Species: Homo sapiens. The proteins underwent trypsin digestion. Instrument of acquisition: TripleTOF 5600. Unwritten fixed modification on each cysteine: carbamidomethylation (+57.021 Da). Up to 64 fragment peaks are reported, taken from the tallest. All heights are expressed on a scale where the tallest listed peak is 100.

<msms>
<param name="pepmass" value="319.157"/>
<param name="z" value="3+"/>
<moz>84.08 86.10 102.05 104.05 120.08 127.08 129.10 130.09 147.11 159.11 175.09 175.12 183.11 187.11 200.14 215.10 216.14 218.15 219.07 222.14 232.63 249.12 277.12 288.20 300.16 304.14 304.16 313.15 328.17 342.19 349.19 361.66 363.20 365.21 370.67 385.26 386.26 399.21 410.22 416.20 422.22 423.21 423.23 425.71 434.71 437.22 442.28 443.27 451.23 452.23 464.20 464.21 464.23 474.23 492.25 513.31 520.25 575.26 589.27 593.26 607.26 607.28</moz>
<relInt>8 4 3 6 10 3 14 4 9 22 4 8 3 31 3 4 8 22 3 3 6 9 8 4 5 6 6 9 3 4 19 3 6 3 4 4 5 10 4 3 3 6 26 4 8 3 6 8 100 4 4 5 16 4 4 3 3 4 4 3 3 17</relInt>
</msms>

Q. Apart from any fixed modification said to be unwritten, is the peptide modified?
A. No, none to report.

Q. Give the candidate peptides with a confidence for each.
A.
* SKFEDMAK - 99%

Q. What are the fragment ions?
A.
| m/z | ion |
|---|---|
| 218.15 | y2 |
| 349.19 | y3 |
| 607.28 | b5 |
| 464.23 | y4 |
| 129.10 | y1-H2O |
| 120.08 | immonium F |
| 147.11 | y1 |
| 313.15 | precursor-H2O³⁺ |
| 84.08 | immonium K-NH3 |
| 216.14 | b2 |
| 434.71 | y7²⁺ |
| 304.14 | b5²⁺ |
| 104.05 | immonium M |
| 363.20 | b3 |
| 425.71 | y7-H2O²⁺ |
| 492.25 | b4 |
| 370.67 | y6²⁺ |
| 589.27 | b5-H2O |
| 474.23 | b4-H2O |
| 520.25 | internal KFED |
| 593.26 | y5 |
| 102.05 | immonium E |
| 361.66 | y6-H2O²⁺ |

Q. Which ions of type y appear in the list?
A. y1, y2, y3, y4, y5, y6 and y7.

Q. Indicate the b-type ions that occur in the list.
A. b2, b3, b4 and b5.